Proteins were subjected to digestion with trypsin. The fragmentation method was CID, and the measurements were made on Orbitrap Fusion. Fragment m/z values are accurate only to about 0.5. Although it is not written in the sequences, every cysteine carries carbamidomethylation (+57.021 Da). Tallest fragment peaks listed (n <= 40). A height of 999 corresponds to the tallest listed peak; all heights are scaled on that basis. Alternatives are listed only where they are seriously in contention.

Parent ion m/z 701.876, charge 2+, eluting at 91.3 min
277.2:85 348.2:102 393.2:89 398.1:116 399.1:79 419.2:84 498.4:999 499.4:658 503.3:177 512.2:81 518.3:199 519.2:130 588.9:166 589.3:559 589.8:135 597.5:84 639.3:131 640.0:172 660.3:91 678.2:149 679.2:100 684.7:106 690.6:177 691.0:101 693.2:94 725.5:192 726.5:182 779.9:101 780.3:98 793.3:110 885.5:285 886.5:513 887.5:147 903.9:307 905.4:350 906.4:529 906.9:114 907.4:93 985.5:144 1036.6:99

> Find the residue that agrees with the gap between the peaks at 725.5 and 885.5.
Spacing 160.0 -> cysteine (C) with carbamidomethylation, residue mass 160.0.

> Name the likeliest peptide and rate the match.
FEAAVCGGIPIIR (prob. 0.99)

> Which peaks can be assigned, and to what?
mz,ion
277.2,b2
348.2,b3
419.2,b4
498.4,y4
518.3,b5
660.3,b6-H2O
678.2,b6
725.5,y7
885.5,y8
905.4,b9

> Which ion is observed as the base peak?
The m/z 498.4 peak is y4, meaning the last 4 residues (PIIR), charge 1+.

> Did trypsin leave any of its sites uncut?
Zero.

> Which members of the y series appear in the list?
y4, y7 and y8.

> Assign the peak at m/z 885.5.
m/z 885.5, ion y8, the last 8 residues (CGGIPIIR), charge 1+.